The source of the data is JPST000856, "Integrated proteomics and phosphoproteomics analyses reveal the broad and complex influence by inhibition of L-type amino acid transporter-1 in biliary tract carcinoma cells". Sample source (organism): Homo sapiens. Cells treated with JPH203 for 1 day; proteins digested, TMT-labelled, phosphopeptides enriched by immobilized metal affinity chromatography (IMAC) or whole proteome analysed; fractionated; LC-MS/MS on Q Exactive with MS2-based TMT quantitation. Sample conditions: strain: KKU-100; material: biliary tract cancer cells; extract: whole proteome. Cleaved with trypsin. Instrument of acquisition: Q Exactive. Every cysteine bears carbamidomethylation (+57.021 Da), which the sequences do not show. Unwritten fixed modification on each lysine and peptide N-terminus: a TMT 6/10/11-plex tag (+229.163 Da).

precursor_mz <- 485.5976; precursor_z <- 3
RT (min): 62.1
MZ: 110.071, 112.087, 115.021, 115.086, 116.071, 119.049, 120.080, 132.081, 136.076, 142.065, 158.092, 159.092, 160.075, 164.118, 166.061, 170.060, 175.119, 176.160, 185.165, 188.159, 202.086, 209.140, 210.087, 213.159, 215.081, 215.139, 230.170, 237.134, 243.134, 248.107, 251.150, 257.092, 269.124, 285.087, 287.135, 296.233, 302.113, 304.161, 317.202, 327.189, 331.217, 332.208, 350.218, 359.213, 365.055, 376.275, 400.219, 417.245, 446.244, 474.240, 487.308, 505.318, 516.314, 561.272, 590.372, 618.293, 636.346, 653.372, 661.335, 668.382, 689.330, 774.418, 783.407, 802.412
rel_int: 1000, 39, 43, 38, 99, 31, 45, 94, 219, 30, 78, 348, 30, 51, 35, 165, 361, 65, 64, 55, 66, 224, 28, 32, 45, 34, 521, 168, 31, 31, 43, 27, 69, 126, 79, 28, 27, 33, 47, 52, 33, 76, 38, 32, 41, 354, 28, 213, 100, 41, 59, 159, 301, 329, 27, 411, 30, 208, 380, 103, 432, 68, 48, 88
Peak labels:
175.119,y1
304.161,y2
417.245,y3
516.314,y4
653.372,y5
327.189,y5++
317.202,b1
446.244,b2
561.272,b3
618.293,b4
689.330,b5
802.412,b6
158.092,y1-NH3
287.135,y2-NH3
400.219,y3-NH3
636.346,y5-NH3
661.335,a5
774.418,a6
185.165,int VI-CO
209.140,int HV-CO
213.159,int VI
215.139,int IE-CO
237.134,int HV
243.134,int IE
251.150,int IH
350.218,int IHV
110.071,immonium H
112.087,immonium R-NH3
230.170,cleaved tag
Candidate: SEDGAIHVIER
Reliability: 0.99
Mods: only the fixed ones
Chemical formula: C59[13C]4H104N17[15N]O21
Theoretical neutral mass: 1453.7728 Da
Explained intensity: 66%
Bond coverage: 10 of 10
From protein: SEC14-like protein 1 (SEC14L1, Q92503)
Residues the ladder does not order: none